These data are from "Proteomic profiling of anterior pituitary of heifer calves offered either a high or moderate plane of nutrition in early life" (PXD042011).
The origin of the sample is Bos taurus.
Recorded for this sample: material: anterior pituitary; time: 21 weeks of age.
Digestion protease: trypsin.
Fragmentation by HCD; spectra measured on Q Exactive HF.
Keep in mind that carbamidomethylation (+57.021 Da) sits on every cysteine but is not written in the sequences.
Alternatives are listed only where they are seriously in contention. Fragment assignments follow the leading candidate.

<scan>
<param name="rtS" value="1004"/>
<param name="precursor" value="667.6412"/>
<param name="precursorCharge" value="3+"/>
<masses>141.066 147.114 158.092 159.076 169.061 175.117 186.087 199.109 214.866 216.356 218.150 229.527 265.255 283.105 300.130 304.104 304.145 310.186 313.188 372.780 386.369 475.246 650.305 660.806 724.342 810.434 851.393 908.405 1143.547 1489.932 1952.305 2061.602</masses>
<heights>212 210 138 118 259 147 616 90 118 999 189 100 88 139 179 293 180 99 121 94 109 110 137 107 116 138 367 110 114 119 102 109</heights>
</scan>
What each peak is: 147.114 y1, 218.150 y2, 475.246 y4, 851.393 y14++, 908.405 y15++, 186.087 b2, 300.130 b3, 169.061 b2-NH3, 283.105 b3-NH3, 158.092 a2
Matches:
  ANNPEQNRLAECEEQAK 90%
Modifications: only the fixed ones
Elemental formula: C79H129N27O32S
Precursor mass error: +0.0 ppm
Bonds covered: 5 of 16
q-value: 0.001
Taxon: Bos taurus